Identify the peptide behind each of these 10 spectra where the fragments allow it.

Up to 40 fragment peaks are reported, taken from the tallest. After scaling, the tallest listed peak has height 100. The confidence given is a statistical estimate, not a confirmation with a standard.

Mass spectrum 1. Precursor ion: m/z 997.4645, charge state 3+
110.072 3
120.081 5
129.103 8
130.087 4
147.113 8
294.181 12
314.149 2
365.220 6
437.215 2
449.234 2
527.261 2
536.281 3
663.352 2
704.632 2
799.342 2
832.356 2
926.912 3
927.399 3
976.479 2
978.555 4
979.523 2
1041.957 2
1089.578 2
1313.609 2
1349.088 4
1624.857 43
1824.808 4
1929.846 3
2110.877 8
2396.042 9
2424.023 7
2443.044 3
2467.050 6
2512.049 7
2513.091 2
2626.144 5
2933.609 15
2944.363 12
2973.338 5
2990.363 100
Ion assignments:
y1 +K: 147.113
y2 +F: 294.181
y3 +A: 365.220
b23: 2513.091
b24 +I: 2626.144
y1-18: 129.103
y1-17: 130.087
Imm-F: 120.081
Best match: TDNDSMTDNTPVTPDLINDPDLQIAFK (prob. 55%); alternatively something unlisted (prob. 45%)

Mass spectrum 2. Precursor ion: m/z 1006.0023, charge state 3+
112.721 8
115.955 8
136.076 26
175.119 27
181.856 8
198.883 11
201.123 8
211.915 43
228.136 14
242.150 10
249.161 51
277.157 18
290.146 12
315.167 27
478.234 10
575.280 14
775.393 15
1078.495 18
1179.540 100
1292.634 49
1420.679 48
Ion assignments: -
Best match: no reliable match

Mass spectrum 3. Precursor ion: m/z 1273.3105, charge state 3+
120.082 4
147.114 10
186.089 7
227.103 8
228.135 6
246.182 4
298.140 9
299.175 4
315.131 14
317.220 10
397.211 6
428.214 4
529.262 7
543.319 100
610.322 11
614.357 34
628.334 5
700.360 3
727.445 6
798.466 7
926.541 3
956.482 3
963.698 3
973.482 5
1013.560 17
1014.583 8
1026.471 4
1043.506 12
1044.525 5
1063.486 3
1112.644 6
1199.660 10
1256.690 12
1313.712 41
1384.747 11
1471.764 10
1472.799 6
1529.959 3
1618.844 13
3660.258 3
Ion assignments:
y1 +K: 147.114
y2 +V: 246.182
y3 +A: 317.220
y5 +PE: 543.319
y6 +A: 614.357
y7 +L: 727.445
y8 +A: 798.466
y9 +Q: 926.541
y10 +S: 1013.560
y11 +V: 1112.644
y12 +S: 1199.660
y13 +G: 1256.690
y14 +G: 1313.712
y15 +A: 1384.747
y16 +S: 1471.764
y17 +F: 1618.844
b2 +GQ: 186.089
b3 +E: 315.131
b4 +L: 428.214
b5 +T: 529.262
b6 +V: 628.334
b9 +QEA: 956.482
b10 +S: 1043.506
b6-18: 610.322
b10-17: 1026.471
int(PE): 227.103
int(VQ): 228.135
int(APE): 298.140
int(NIA): 299.175
int(PEAV): 397.211
Imm-F: 120.082
Best match: GQELTVQEASPESFEGVNIALFSAGGSVSQALAPEAVK (prob. 99%)

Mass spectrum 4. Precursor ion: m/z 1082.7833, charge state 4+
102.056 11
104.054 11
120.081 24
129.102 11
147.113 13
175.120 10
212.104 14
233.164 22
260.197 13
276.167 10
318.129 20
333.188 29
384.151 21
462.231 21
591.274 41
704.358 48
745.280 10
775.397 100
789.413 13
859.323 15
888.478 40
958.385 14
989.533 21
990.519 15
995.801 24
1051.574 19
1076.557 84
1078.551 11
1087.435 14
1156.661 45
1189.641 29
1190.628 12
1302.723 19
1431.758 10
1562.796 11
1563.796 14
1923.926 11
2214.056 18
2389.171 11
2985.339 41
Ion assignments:
y1 +R: 175.120
y2 +T: 276.167
y3 +G: 333.188
y4 +E: 462.231
y5 +E: 591.274
y6 +I: 704.358
y7 +A: 775.397
y8 +I: 888.478
y9 +T: 989.533
y10 +S: 1076.557
y11 +I: 1189.641
y12 +L: 1302.723
y13 +E: 1431.758
b3 +TTD: 318.129
b10: 1051.574
b15: 1562.796
b18 +MVM: 1923.926
int(PGDN): 384.151
Imm-E: 102.056
Imm-M: 104.054
b15 iso1: 1563.796
Best match: TTDVTGIIHLPEGVEMVMPGDNTEM(ox)NVELISTIAIEEGTR (prob. 30%); alternatively TTDVTGIIHLPEGVEM(ox)VMPGDNTEMNVELISTIAIEEGTR (prob. 30%); alternatively TTDVTGIIHLPEGVEMVM(ox)PGDNTEMNVELISTIAIEEGTR (prob. 25%)
The fragments leave the site open.

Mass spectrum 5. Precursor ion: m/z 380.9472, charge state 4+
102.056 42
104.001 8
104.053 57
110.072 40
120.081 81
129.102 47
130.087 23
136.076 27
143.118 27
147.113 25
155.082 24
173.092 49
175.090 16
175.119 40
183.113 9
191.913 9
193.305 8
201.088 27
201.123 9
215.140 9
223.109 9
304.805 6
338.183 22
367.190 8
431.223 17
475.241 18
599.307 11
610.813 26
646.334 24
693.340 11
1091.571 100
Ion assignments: -
Best match: unknown

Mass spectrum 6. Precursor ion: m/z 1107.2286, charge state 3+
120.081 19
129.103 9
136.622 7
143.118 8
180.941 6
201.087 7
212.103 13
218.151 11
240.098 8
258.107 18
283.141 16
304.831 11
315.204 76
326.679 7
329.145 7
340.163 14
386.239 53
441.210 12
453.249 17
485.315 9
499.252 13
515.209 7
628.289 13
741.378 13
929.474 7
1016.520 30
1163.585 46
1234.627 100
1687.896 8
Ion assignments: -
Best match: none found

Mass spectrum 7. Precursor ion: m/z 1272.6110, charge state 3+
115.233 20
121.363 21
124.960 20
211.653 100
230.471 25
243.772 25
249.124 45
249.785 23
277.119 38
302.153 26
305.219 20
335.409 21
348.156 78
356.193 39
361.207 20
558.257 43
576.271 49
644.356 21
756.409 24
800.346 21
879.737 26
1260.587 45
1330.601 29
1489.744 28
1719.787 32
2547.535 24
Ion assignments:
y3 +DVK: 361.207
b2 +EF: 277.119
b3 +A: 348.156
b5 +ID: 576.271
b5-18: 558.257
b29-17^2+: 1719.787
a2: 249.124
int(LNQ): 356.193
Best match: EFAIDLLNQLYENELEYTEDLYDQVGLSHDVK (prob. 60%); alternatively something unlisted (prob. 40%)

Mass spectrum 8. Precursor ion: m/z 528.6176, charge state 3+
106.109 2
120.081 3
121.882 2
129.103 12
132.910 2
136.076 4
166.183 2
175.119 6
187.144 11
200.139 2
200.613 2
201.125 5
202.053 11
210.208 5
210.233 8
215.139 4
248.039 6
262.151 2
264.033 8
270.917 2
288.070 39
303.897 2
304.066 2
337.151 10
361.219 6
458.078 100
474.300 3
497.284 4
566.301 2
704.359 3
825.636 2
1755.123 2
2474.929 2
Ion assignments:
y1 +R: 175.119
y2 +S: 262.151
y3 +V: 361.219
y4 +I: 474.300
y6 +DD: 704.359
y10^2+: 566.301
b3-17: 337.151
Best match: QPQVGEKLDDIVSR (prob. 90%)

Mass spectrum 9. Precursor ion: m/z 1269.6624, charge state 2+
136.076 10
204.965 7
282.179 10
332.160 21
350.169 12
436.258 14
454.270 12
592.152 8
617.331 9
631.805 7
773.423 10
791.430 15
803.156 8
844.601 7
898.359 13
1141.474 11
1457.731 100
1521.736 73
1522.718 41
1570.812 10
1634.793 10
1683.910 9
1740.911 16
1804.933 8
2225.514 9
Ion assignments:
y7: 898.359
y10 +SGV: 1141.474
y14: 1521.736
y15 +L: 1634.793
y17 +GL: 1804.933
b3 +YSV: 350.169
b8: 791.430
y14-64: 1457.731
y15-64: 1570.812
y17-64: 1740.911
b3-18: 332.160
b6-18: 617.331
b8-18: 773.423
int(PIA): 282.179
Imm-Y: 136.076
Best match: YSVLTAVGLLPIAVSGVNIDDM(ox)M(ox)K (prob. 90%)

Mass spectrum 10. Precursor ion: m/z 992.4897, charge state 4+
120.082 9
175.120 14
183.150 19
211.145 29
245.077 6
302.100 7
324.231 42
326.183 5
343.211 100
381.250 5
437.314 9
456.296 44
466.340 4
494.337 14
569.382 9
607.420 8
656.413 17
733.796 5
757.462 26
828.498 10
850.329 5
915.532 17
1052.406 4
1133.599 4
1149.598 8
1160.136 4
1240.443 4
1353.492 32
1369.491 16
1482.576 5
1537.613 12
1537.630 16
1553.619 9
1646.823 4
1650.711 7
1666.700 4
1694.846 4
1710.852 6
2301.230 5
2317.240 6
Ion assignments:
y1 +R: 175.120
y3 +PA: 343.211
y4 +L: 456.296
y5 +I: 569.382
y6 +S: 656.413
y7 +T: 757.462
y8 +A: 828.498
y9 +S: 915.532
y11 +SM[+15.9949]: 1149.598
y16: 1710.852
b7: 850.329
b9 +MA: 1052.406
b12 +GDE: 1353.492
b14 +IA: 1537.613
b15 +I: 1650.711
y3-17: 326.183
int(IP-28): 183.150
int(IP): 211.145
int(DE): 245.077
int(GDE): 302.100
int(IPI): 324.231
int(IPIL): 437.314
int(PILLG): 494.337
int(PILLGL): 607.420
Imm-F: 120.082
Best match: WVGM[+15.9949]C[+71.0371]GEMAGDEIAIPILLGLGLDEFSM[+15.9949]SATSILPAR (prob. 70%); alternatively WVGM[+15.9949]C[+71.0371]GEM[+15.9949]AGDEIAIPILLGLGLDEFSMSATSILPAR (prob. 10%); alternatively something unlisted (prob. 20%)
The fragments leave the site open.

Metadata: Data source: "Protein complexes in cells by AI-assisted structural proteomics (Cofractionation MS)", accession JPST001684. Sample origin: Bacillus subtilis subsp. subtilis str. 168. Proteolytic enzyme: trypsin. Instrument = Q Exactive.